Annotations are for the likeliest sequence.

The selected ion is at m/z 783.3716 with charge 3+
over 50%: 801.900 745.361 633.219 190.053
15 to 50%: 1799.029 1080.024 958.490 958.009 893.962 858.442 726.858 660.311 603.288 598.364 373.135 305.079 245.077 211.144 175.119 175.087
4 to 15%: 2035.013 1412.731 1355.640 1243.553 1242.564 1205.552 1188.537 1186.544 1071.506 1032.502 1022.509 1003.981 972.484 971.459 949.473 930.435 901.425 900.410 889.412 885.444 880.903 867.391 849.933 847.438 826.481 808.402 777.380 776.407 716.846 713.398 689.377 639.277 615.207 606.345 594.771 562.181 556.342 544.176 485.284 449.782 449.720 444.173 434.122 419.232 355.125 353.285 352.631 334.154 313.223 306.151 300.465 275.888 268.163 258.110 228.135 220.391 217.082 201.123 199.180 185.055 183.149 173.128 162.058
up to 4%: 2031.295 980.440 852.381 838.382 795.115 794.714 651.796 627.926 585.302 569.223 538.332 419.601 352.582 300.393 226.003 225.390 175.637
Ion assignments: 175.119 -> y1 | 606.345 -> y4 | 808.402 -> y6 | 1205.552 -> y10 | 603.288 -> y10++ | 660.311 -> y11++ | 716.846 -> y12++ | 745.361 -> y13++ | 801.900 -> y14++ | 858.442 -> y15++ | 893.962 -> y16++ | 1022.509 -> y18++ | 1080.024 -> y19++ | 190.053 -> b1 | 305.079 -> b2 | 434.122 -> b3 | 562.181 -> b4 | 633.219 -> b5 | 1188.537 -> y10-NH3 | 594.771 -> y10-NH3++ | 651.796 -> y11-NH3++ | 849.933 -> y15-NH3++ | 885.444 -> y16-NH3++ | 949.473 -> y17-NH3++ | 1071.506 -> y19-NH3++ | 544.176 -> b4-H2O | 569.223 -> b5-CH4SO | 615.207 -> b5-H2O | 162.058 -> a1 | 217.082 -> internal DE-CO | 228.135 -> internal LN | 245.077 -> internal DE | 258.110 -> internal EQ | 355.125 -> internal DEQ-H2O | 373.135 -> internal DEQ | 444.173 -> internal DEQA
Best match: (ac)-M(ox)DEQALLGLNPNADSDFRQR
P(correct): 0.99
Next best: none close
Calculated mass: 2347.0863 Da
Cleavages seen: 13 of 19
Protein match: Exportin-T (XPOT, O43592)
Location: 1-20
Precursor neutral mass: 2347.093 Da
Order not fixed by the main ion series: P11-D14, S15-D16, F17-Q19

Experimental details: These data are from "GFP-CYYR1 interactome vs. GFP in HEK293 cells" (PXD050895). Taxon: Homo sapiens. Protein cleavage by trypsin. The spectra come from Q Exactive HF-X, and fragmentation was by HCD.